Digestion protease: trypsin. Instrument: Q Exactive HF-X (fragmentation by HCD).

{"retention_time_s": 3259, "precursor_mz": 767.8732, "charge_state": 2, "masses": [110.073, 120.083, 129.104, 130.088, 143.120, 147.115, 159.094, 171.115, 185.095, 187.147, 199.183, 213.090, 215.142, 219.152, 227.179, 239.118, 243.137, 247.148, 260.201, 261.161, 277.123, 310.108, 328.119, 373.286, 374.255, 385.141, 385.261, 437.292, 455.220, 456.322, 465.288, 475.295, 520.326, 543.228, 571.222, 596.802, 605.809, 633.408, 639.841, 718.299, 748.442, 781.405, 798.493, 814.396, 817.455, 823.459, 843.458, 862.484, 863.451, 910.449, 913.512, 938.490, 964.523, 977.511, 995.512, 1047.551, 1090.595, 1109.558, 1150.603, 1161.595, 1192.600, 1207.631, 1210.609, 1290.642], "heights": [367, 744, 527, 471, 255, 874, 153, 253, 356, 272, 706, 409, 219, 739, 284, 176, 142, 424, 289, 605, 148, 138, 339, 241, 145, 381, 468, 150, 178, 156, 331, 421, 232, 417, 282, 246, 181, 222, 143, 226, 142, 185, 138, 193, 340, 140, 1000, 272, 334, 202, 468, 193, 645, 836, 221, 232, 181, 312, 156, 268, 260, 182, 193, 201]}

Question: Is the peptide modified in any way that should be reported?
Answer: None.

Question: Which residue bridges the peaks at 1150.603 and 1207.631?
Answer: Observed 57.028, residue mass 57.021, matched to glycine (G).

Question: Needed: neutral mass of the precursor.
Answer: It comes to 1533.732 Da, via (m/z − 1.00728) × 2.

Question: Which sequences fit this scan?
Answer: {"DPDGWFDQVTINK": "firm, 99%"}

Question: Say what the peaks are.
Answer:
m/z 147.115: y1
m/z 261.161: y2
m/z 475.295: y4
m/z 817.455: y7
m/z 964.523: y8
m/z 1150.603: y9
m/z 1207.631: y10
m/z 213.090: b2
m/z 328.119: b3
m/z 385.141: b4
m/z 571.222: b5
m/z 718.299: b6
m/z 129.104: y1-H2O
m/z 130.088: y1-NH3
m/z 310.108: b3-H2O
m/z 185.095: a2
m/z 543.228: a5
m/z 120.083: immonium F
m/z 159.094: immonium W
Probable co-eluting peptide: IITHPNFNGNTLDNDIM[+15.9949]LIK (3+, m/z 767.07): b2 227.179, y2 260.201, y3 373.286, b4 465.288, y4 520.326, y5 633.408, y6 748.442, b7 823.459, y7 862.484, y8 977.511, y9 1090.595